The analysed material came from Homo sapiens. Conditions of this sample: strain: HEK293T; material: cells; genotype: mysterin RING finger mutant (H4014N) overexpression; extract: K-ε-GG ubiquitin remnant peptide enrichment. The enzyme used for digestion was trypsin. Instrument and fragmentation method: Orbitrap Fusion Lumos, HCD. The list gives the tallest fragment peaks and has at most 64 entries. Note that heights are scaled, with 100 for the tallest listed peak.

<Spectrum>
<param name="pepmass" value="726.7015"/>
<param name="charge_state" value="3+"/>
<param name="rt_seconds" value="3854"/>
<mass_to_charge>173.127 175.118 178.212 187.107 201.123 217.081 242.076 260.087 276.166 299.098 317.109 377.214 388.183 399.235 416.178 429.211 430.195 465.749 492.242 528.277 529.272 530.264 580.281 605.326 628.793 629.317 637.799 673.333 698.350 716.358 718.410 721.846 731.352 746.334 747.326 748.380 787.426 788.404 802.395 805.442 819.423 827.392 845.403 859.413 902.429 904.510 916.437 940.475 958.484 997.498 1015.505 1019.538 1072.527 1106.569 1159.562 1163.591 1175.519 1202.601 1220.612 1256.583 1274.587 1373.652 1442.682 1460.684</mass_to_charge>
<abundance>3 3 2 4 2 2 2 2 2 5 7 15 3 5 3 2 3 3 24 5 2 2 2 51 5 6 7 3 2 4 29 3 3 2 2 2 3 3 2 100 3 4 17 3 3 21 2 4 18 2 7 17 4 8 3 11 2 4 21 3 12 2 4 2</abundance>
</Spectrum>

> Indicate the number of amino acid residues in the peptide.
20 amino acid residues.

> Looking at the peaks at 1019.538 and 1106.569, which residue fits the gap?
The spacing comes out at 87.031. That corresponds to serine (S), residue mass 87.032.

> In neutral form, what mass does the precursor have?
By the relation M = (m/z − 1.00728) × 3, M is 2177.083 Da.

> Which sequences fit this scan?
VGK(gg)ETSELGGSDVSILDTTR
Estimated confidence: very strong
Alternatives: n/a

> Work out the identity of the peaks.
805.442 → y7
605.326 → y5
718.410 → y6
492.242 → y4
1220.612 → y12
904.510 → y8
958.484 → b8
1019.538 → y9
845.403 → b7
377.214 → y3
1274.587 → b12
1163.591 → y11
1106.569 → y10
317.109 → int. GGSD
1015.505 → b9
637.799 → b12^2
399.235 → b3
528.277 → b4
628.793 → b12-H2O^2
827.392 → b7-H2O
1072.527 → b10
716.358 → b6
1442.682 → b14-H2O
940.475 → b8-H2O
1202.601 → y12-H2O
187.107 → int. VS
173.127 → int. SI-CO
787.426 → y7-H2O
1256.583 → b12-H2O
1159.562 → b11
175.118 → y1
721.846 → b14-H2O^2
242.076 → int. GSD-H2O
217.081 → int. SE
260.087 → int. GSD
1373.652 → b13
580.281 → b11^2
698.350 → b6-H2O
276.166 → y2
201.123 → int. SI
1460.684 → b14
997.498 → b9-H2O
429.211 → int. GK(gg)E

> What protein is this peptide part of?
E3 ubiquitin-protein ligase RNF213 (RNF213, Q63HN8), residues 3515 to 3534.